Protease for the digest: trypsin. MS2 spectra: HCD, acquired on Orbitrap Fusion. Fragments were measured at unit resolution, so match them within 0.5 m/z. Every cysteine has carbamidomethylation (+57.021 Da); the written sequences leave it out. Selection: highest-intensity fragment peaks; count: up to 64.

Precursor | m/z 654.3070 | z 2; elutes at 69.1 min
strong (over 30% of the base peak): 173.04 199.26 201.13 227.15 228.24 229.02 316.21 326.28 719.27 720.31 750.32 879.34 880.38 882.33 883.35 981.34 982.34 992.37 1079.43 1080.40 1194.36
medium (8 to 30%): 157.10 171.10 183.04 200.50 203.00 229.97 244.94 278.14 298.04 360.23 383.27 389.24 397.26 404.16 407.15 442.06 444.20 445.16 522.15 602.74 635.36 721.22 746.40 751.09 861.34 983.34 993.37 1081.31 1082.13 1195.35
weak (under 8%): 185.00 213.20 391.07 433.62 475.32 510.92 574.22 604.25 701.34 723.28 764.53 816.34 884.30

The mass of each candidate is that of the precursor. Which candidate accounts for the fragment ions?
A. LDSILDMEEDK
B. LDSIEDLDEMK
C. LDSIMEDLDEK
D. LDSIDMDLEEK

LDSIEDLDEMK (B). b and y ions matched: 9 for A, 11 for B, 7 for C and 7 for D.

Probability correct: 99%
Fragment matches: 201.13 -> a2, 229.02 -> b2, 278.14 -> y2, 298.04 -> b3-H2O, 316.21 -> b3, 407.15 -> y3, 522.15 -> y4, 635.36 -> y5, 750.32 -> y6, 861.34 -> y7-H2O, 879.34 -> y7, 880.38 -> y7 isotope, 992.37 -> y8, 993.37 -> y8 isotope, 1079.43 -> y9, 1194.36 -> y10, 1195.35 -> y10 isotope